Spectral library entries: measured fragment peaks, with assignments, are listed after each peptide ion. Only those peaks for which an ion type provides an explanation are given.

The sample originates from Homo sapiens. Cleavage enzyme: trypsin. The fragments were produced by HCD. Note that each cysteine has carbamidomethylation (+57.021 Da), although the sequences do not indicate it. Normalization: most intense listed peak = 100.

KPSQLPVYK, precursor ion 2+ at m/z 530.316
<129.103, 89> "y1-H2O"
<130.087, 25> "y1-NH3"
<136.077, 100> "immonium Y"
<147.114, 26> "y1"
<157.098, 2> "internal-PS-CO"
<169.134, 5> "internal-PV-CO"
<185.093, 3> "internal-PS"
<197.129, 14> "internal-PV"
<198.088, 3> "internal-SQ-H2O"
<209.130, 16> "b2-NH3"
<216.099, 27> "internal-SQ"
<226.157, 20> "b2"
<242.150, 3> "internal-QL"
<292.168, 6> "y2-H2O"
<295.142, 3> "internal-PSQ-H2O"
<310.179, 46> "y2"
<313.153, 16> "internal-PSQ"
<360.193, 7> "internal-PVY"
<426.238, 19> "internal-PSQL"
<466.278, 6> "y8++"
<488.290, 3> "y4-H2O"
<506.300, 71> "y4"
<554.333, 19> "b5"
<619.381, 12> "y5"
<622.362, 4> "internal-PSQLPV"
<730.428, 5> "y6-NH3"
<733.436, 11> "b7-NH3"
<750.460, 27> "b7"
<834.481, 28> "y7"
<913.515, 6> "b8"
<931.536, 44> "y8"
Chance of being right: 99%

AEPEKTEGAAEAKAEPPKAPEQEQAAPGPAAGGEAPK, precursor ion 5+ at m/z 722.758
<101.071, 8> "immonium Q"
<102.055, 5> "immonium E"
<127.086, 4> "internal-PG-CO"
<129.066, 2> "internal-GA"
<129.102, 9> "y1-H2O"
<141.102, 5> "internal-AP-CO"
<147.112, 3> "y1"
<155.081, 18> "internal-PG"
<169.097, 7> "internal-AP"
<173.092, 20> "a2"
<201.086, 26> "b2"
<226.118, 5> "internal-APG"
<226.154, 3> "y2-H2O"
<227.102, 7> "internal-EP"
<240.097, 3> "internal-EQ-H2O"
<240.134, 3> "internal-AAP"
<244.165, 14> "y2"
<252.134, 3> "internal-PGP"
<258.108, 4> "internal-EQ"
<315.202, 6> "y3"
<323.171, 11> "internal-APGP"
<323.207, 4> "internal-PPK"
<355.161, 4> "internal-PEQ"
<355.196, 7> "internal-PEK"
<394.207, 7> "internal-PGPAA"
<399.210, 53> "y9++"
<427.721, 4> "y10++"
<457.216, 2> "b9++"
<476.247, 100> "y11++"
<484.202, 3> "internal-PEQE"
<492.734, 3> "b10++"
<501.265, 4> "y5"
<511.766, 4> "y12++"
<558.287, 28> "y6"
<629.324, 26> "y7"
<647.816, 6> "b13-H2O++"
<656.821, 20> "b13++"
<692.338, 4> "b14++"
<692.839, 4> "b14++ 13C"
<700.362, 11> "y8"
<711.354, 3> "b21+++"
<719.358, 3> "p-NH3^5"
<754.040, 7> "b22+++"
<756.860, 29> "b15++"
<785.373, 3> "b7"
<797.057, 22> "b23+++"
<805.389, 4> "b16++"
<839.740, 14> "b24+++"
<854.433, 22> "y10"
<863.419, 18> "b25+++"
<887.097, 16> "b26+++"
<913.424, 3> "b9"
<938.456, 7> "b28+++"
<951.487, 59> "y11"
<984.461, 3> "b10"
<1005.499, 4> "y12-NH3"
<1022.523, 3> "y12"
<1076.535, 6> "y13-NH3"
<1130.550, 2> "b22++"
<1184.541, 3> "b12"
<1195.083, 3> "b23++"
<1312.636, 2> "b13"
Chance of being right: 99%

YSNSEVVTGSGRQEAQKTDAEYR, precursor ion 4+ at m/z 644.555
<101.071, 3> "immonium Q"
<102.055, 8> "immonium E"
<136.076, 100> "immonium Y"
<173.129, 3> "internal-VT-CO"
<174.087, 5> "internal-SN-CO"
<175.119, 12> "y1"
<183.113, 3> "internal-VT-H2O"
<184.072, 2> "internal-SN-H2O"
<201.124, 11> "internal-VT"
<202.083, 18> "internal-SN"
<217.082, 10> "internal-SE"
<223.107, 21> "a2"
<240.134, 5> "internal-VTG-H2O"
<251.103, 9> "b2"
<258.145, 6> "internal-VTG"
<298.138, 2> "internal-SEV-H2O"
<316.149, 6> "internal-SEV"
<331.125, 6> "internal-NSE"
<338.183, 25> "y2"
<418.157, 2> "internal-SNSE"
<538.261, 23> "y4"
<599.623, 2> "y16+++"
<599.953, 3> "y16+++ 13C"
<632.645, 2> "y17+++"
<632.976, 3> "y17+++ 13C"
<635.280, 2> "y5-H2O"
<653.289, 5> "y5"
<754.333, 16> "y6"
<776.374, 2> "y13++"
<819.892, 6> "y14++"
<848.408, 22> "y15++"
<882.429, 6> "y7"
<889.920, 5> "y16-H2O++"
<898.929, 43> "y16++"
<939.454, 2> "y17-H2O++"
<939.948, 7> "y17-NH3++"
<948.466, 42> "y17++"
<997.993, 8> "y18++"
<1010.500, 2> "y8"
<1062.511, 5> "y19++"
<1097.510, 2> "y20-NH3++"
Chance of being right: 99%